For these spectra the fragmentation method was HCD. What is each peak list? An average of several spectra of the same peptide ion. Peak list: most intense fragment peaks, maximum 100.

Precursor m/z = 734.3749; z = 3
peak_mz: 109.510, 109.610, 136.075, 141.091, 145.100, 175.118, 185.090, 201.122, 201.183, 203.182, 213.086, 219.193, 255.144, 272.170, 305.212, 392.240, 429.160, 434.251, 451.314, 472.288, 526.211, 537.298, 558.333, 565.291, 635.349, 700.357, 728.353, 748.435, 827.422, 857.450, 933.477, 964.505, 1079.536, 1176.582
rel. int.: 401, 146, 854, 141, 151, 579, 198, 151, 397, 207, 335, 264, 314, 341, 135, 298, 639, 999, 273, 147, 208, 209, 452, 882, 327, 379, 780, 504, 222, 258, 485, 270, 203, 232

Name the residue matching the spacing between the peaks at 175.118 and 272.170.
Gap: 97.052 | Match: proline (P) | Residue mass: 97.053

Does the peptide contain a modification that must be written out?
Yes. To report: an iTRAQ 8-plex tag on the N-terminus.

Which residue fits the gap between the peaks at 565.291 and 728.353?
The spacing of 163.062 matches tyrosine (Y), whose residue mass is 163.063.

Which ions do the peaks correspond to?
136.075: Imm-Y
175.118: y1
185.090: int PD-28
201.122: int VT
213.086: int PD
255.144: y2-17
272.170: y2
305.212: tag ion
429.160: int PDTD
434.251: b1
472.288: y4
526.211: int PPDTD
537.298: a2
565.291: b2
635.349: y5
700.357: a3
728.353: b3
748.435: y6
827.422: b4
964.505: y8
1079.536: y9
1176.582: y10

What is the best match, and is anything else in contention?
(itraq8)-EMYVTPPDTDIYSIPR (0.99)

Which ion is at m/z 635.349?
The ion at m/z 635.349 is y5, corresponding to the last 5 residues (YSIPR), charge 1+.

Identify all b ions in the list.
b1, b2, b3 and b4.

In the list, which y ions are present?
y1, y2, y4, y5, y6, y8, y9 and y10.

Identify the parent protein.
PLASTID TRANSCRIPTIONALLY ACTIVE protein 6, chloroplastic (PTAC6, Q9XI19), residues 162 to 177.